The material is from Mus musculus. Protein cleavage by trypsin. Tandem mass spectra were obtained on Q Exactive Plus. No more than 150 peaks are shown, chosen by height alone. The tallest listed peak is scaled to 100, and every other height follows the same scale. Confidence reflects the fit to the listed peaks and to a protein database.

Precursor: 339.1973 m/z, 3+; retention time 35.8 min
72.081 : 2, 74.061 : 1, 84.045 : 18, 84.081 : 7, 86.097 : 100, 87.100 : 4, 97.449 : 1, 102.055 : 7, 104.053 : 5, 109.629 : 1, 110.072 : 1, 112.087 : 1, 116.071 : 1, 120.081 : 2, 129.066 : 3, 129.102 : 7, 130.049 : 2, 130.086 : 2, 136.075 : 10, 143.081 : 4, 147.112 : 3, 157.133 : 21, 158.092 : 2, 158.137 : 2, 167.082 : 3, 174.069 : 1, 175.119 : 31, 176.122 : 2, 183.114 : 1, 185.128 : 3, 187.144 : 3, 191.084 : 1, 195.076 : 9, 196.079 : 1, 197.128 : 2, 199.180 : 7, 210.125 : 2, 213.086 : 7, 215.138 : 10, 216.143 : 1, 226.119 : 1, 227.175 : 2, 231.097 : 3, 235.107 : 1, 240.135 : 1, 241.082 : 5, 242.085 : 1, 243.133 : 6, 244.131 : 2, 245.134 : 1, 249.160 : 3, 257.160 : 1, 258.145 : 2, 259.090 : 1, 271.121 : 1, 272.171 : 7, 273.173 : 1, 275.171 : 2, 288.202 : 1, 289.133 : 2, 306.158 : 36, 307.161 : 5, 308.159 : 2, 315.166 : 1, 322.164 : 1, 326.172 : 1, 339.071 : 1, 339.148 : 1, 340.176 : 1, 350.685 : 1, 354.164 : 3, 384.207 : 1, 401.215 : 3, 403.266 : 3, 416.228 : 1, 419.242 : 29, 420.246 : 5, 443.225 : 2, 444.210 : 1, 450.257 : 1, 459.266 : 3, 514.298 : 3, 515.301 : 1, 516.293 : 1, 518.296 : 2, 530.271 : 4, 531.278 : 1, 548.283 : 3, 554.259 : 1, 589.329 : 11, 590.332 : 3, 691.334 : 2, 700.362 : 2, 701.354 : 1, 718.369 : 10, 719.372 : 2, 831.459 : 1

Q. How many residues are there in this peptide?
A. It has 9 residues.

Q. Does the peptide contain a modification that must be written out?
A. No, there is none to report.

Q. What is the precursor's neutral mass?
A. 1014.570 Da, which is the difference m/z − 1.00728 multiplied by 3.

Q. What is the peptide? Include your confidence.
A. ALLEADKQK - 99%

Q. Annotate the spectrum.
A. 74.061 y1^2+ | 84.045 E-H2O immonium | 84.081 K-NH3 immonium | 86.097 L/I immonium | 87.100 L/I immonium M+1 | 102.055 E immonium | 129.102 y1-H2O | 130.086 y1-NH3 | 147.112 y1 | 157.133 a2 | 158.137 a2 M+1 | 185.128 b2 | 257.160 y2-H2O | 258.145 y2-NH3 | 275.171 y2 | 315.166 internal-ADK | 350.685 y6-H2O^2+ | 403.266 y3 | 416.228 y7^2+ | 443.225 internal-ADKQ | 444.210 internal-EADK | 518.296 y4 | 589.329 y5 | 590.332 y5 M+1 | 700.362 y6-H2O | 701.354 y6-NH3 | 718.369 y6 | 719.372 y6 M+1 | 831.459 y7

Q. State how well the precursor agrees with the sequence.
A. Theoretical m/z 339.1976; mass error -0.9 ppm.